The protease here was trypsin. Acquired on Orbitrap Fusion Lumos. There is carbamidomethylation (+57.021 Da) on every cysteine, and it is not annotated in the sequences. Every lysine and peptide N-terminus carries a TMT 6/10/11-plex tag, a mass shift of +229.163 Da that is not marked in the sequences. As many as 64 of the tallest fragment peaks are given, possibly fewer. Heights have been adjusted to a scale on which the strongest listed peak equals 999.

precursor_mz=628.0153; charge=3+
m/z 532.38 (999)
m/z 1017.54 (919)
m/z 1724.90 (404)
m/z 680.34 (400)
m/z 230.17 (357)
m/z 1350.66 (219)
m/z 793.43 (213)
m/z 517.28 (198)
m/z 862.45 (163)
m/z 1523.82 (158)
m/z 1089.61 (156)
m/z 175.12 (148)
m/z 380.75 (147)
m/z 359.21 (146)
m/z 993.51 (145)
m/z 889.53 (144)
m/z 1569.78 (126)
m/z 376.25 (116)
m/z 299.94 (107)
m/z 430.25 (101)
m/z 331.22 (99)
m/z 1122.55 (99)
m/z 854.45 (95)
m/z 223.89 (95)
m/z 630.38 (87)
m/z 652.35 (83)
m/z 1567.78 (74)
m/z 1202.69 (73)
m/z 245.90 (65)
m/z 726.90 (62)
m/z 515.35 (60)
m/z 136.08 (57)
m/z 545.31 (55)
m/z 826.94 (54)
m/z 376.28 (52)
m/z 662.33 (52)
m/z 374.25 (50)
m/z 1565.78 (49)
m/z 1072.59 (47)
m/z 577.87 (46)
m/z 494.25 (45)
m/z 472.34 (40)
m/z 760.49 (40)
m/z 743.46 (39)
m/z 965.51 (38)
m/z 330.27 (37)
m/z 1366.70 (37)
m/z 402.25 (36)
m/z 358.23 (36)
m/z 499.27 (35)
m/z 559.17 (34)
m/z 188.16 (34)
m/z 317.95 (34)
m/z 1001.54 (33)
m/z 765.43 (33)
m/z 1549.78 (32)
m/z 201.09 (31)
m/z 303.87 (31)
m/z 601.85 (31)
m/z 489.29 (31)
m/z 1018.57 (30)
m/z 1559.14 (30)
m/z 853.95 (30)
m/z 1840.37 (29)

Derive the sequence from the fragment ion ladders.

The neutral mass is 1881.024 Da for the 3+ precursor at m/z 628.0153.

y ions read from the C-terminal end; the starting point is water plus a proton (19.018):
y1 175.12: +156.10 = R
y2 532.38: +357.26 = K(+229.16)
y4 760.49: +228.11 = a gap (could be D + L/I, or E + V, or M + P, in either order)
y5 889.53: +129.04 = E
y6 1018.57: +129.04 = E
y7 1089.61: +71.04 = A
y8 1202.69: +113.08 = L/I
y(n) 1523.82: +321.13 = a gap that this step does not resolve
From the last y ion to the intact peptide (MH+): 358.21 = E with the terminal +229.16

b ladder, starting at 1.007 for a proton, read from the N-terminus:
b1 359.21: +358.20 = E with the terminal +229.16
b2 430.25: +71.04 = A
b3 517.28: +87.03 = S
b4 680.34: +163.06 = Y
b5 793.43: +113.09 = L/I
b7 993.51: +200.08 = a gap (could be A + E, in either order)
b8 1122.55: +129.04 = E
b10 1350.66: +228.11 = a gap (could be D + L/I, or E + V, or M + P, in either order)
Whole peptide (MH+, less water) minus the last b ion: 513.36 = a gap (could be K(+229.16) + R, in either order)

From these steps alone: EASYLAEE[228.11]KR. L = Leu or Ile.

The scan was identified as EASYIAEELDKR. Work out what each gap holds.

LD weighs 228.111, for the gap of 228.11.
Calculated mass 1881.025 Da; observed 1881.024 Da.

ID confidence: 99%
Fragment ions:
- 175.12: y1
- 532.38: y2
- 760.49: y4
- 380.75: y4(2+)
- 889.53: y5
- 1018.57: y6
- 1089.61: y7
- 545.31: y7(2+)
- 1202.69: y8
- 601.85: y8(2+)
- 726.90: y10(2+)
- 1523.82: y11
- 359.21: b1
- 430.25: b2
- 517.28: b3
- 680.34: b4
- 793.43: b5
- 993.51: b7
- 1122.55: b8
- 1350.66: b10
- 515.35: y2-NH3
- 630.38: y3-NH3
- 743.46: y4-NH3
- 1001.54: y6-NH3
- 1072.59: y7-NH3
- 499.27: b3-H2O
- 662.33: b4-H2O
- 331.22: a1
- 402.25: a2
- 489.29: a3
- 652.35: a4
- 765.43: a5
- 965.51: a7
- 201.09: int AE
- 136.08: imm Y
- 230.17: whole tag